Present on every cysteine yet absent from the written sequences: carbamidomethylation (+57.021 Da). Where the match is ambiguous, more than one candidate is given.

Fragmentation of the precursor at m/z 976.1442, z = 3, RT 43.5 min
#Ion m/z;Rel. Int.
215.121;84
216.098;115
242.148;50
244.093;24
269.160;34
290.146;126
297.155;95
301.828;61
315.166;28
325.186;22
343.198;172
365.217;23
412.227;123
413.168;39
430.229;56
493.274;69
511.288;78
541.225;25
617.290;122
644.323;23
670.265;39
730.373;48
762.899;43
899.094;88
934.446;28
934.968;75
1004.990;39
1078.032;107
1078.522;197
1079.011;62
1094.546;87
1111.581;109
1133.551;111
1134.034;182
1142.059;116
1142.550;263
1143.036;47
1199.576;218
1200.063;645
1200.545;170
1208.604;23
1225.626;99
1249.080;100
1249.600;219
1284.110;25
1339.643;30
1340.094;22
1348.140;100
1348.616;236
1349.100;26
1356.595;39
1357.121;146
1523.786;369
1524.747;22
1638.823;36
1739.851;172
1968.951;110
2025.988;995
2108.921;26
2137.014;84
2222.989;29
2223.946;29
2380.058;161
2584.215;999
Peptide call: TIQSVDQEGTQTDNALNPQRLPTEDR
P(correct): 99%
Competing matches: none in contention
Molecular formula: C119H196N38O48
Calculated monoisotopic mass: 2925.4064 Da
Precursor mass error: +1.5 ppm
Bonds covered: 15 of 25
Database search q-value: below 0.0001
Protein match: Uncharacterized protein (SMACR_03978, A0A8S9A0S3)
Position in protein: 1149-1174
Residues whose order the peaks leave open: T1-Q3, T10-Q11, N14-L16, P18-R20, P22-E24, D25-R26
Labelled peaks: 2584.215 y23; 2025.988 y18; 1523.786 y13; 1199.576 y21^2+; 1739.851 y15; 343.198 b3; 290.146 y2; 617.290 y5; 1142.059 y20^2+; 216.098 int(QS); 1133.551 y20-NH3^2+; 1968.951 y17; 1111.581 y9; 1078.032 y19^2+; 1249.080 y22^2+; 1348.140 y24-NH3^2+; 1225.626 y10; 297.155 int(QSV-H2O); 1094.546 y9-NH3; 2137.014 y19-H2O; 511.288 b5-H2O; 430.229 b4; 242.148 int(IQ); 730.373 y6; 1004.990 y18-NH3^2+; 1638.823 y14; 315.166 int(QSV); 1284.110 y23-NH3^2+; 244.093 int(DQ); 644.323 b6; 1208.604 y10-NH3; 325.186 b3-H2O

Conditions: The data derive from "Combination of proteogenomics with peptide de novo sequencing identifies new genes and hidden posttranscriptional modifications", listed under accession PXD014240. Material from Sordaria macrospora was analysed. The sample: strain: R19027 (wild type); genotype: wild type; genome: PRJNA391581; material: mycelium; time: 7 days; medium: BMM liquid medium; method: trypsin digestion, pH 8. Protein cleavage by trypsin.